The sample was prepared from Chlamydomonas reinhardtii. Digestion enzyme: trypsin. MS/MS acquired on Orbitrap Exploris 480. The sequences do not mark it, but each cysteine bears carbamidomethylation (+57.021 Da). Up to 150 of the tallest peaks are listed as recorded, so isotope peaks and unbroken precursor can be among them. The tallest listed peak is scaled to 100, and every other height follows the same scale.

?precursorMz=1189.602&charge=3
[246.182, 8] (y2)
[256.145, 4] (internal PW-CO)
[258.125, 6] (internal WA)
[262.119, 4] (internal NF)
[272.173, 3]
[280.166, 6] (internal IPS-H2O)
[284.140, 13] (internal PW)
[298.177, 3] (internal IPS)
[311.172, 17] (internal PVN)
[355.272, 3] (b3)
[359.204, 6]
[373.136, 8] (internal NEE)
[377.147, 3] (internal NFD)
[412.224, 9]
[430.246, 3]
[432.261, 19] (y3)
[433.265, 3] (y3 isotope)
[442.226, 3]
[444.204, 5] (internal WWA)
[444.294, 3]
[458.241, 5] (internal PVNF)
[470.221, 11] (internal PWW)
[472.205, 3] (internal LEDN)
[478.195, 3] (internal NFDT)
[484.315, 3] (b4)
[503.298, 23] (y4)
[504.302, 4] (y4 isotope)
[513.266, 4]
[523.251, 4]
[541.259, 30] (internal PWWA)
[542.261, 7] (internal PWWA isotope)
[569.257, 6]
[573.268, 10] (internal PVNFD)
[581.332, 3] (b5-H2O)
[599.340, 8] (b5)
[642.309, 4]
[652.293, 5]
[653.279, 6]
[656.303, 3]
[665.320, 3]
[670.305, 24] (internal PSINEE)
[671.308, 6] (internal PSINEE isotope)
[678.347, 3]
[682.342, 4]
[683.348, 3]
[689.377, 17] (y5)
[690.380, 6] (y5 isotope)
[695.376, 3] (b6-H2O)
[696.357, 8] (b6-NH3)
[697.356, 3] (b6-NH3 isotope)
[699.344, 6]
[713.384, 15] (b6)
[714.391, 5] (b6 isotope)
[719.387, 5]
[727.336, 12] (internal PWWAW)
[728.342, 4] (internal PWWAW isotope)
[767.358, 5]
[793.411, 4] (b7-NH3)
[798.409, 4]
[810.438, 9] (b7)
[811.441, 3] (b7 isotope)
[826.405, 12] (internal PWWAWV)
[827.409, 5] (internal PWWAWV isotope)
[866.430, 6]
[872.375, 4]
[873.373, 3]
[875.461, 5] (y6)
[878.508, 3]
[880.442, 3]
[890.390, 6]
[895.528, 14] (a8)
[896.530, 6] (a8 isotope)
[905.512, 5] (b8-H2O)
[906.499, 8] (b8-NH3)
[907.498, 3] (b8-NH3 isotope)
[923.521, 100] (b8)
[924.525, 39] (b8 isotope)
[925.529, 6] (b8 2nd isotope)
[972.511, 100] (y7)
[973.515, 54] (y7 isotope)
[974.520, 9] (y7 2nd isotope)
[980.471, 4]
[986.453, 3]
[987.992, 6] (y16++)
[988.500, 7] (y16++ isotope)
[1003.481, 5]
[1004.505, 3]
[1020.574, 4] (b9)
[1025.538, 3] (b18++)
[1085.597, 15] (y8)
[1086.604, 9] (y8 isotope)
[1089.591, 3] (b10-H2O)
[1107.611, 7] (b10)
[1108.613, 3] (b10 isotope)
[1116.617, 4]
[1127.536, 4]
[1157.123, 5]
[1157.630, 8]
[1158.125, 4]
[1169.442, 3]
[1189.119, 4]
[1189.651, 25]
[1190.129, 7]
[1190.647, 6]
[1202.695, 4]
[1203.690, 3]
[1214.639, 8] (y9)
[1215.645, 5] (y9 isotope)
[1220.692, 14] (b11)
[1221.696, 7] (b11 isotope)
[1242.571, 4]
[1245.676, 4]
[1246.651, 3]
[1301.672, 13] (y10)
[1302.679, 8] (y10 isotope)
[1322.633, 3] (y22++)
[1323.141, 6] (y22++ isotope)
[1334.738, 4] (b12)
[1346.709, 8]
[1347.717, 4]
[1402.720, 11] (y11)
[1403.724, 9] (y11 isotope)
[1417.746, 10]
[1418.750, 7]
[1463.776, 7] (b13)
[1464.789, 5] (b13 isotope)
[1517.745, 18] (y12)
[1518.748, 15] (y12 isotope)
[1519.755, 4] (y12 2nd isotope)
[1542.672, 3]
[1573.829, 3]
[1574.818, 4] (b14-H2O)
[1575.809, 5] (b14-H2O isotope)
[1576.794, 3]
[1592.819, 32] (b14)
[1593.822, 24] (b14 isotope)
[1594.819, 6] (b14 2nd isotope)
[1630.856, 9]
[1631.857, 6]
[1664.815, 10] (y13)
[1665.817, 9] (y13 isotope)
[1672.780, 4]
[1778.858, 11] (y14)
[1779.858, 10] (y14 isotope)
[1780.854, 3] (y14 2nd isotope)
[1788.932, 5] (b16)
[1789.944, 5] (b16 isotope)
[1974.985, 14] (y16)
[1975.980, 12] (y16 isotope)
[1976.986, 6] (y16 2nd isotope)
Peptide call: KLLEDNPIPSINEEPVNFDTSEIPWWAWVK
Confidence: confident, 99%
Elemental formula: C167H244N38O49 | Theoretical neutral mass: 3565.7769 Da | Share of listed intensity explained: 79% | Bond coverage: 25 of 29 | Precursor neutral mass: 3565.784 Da